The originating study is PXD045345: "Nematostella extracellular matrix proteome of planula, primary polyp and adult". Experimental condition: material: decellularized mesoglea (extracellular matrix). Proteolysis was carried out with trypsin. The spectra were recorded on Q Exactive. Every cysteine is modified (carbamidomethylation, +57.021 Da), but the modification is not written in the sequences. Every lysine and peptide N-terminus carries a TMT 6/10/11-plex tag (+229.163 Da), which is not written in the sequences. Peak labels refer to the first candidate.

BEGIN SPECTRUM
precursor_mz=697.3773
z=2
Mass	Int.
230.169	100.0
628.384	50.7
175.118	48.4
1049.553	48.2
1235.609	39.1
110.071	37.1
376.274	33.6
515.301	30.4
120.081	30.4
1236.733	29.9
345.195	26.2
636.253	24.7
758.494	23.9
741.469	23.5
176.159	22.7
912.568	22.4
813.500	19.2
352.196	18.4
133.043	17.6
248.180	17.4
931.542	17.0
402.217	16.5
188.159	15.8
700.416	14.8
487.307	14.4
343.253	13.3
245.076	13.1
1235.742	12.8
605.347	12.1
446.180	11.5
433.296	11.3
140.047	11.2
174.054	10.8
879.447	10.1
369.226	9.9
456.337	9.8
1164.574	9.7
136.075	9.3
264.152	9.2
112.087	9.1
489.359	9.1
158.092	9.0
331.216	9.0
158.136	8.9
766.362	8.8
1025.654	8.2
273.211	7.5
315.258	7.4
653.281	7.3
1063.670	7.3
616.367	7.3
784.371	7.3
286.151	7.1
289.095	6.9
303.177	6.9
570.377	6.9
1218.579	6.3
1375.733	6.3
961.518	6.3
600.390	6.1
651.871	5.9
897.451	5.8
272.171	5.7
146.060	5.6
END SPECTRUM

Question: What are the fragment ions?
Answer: 175.118 -> y1 | 303.177 -> y2 | 653.281 -> y4 | 766.362 -> y5 | 879.447 -> y6 | 1049.553 -> y8 | 345.195 -> b1 | 402.217 -> b2 | 515.301 -> b3 | 628.384 -> b4 | 741.469 -> b5 | 931.542 -> b6 | 158.092 -> y1-NH3 | 286.151 -> y2-NH3 | 446.180 -> y3-NH3 | 636.253 -> y4-NH3 | 487.307 -> a3 | 600.390 -> a4 | 112.087 -> imm. R-NH3 | 133.043 -> imm. C(cam) | 230.169 -> cleaved tag

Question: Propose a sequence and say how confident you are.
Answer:
- DGLLLW(kyn)CQR (strong, 90%)

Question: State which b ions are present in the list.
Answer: b1, b2, b3, b4, b5 and b6.

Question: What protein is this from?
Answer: Alpha actinin (NEMVEDRAFT_v1g206855, A7S4X0), residues 144 to 152.

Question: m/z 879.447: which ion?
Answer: The m/z 879.447 peak is y6, meaning the last 6 residues (LLWCQR), charge 1+.